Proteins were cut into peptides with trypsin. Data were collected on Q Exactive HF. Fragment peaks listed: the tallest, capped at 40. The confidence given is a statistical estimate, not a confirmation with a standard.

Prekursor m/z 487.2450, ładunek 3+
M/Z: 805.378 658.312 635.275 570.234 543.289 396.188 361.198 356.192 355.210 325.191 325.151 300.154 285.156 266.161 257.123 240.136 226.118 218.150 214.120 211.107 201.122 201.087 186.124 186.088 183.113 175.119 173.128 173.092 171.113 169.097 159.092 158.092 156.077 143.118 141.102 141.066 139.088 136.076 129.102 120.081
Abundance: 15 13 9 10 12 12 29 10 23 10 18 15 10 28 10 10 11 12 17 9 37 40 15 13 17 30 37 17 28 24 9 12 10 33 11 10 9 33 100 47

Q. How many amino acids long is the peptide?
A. Residues: 14.

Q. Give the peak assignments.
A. [(120.081, "imm F"), (143.118, "a2"), (171.113, "b2"), (201.122, "y2-NH3"), (218.150, "y2"), (257.123, "NAA internal"), (285.156, "VNA internal"), (300.154, "b3"), (355.210, "y3"), (356.192, "VNAA internal"), (543.289, "y5"), (658.312, "y6"), (805.378, "y7")]

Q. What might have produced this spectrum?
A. VAEVNAAFDSTHKA (confidence 0.99)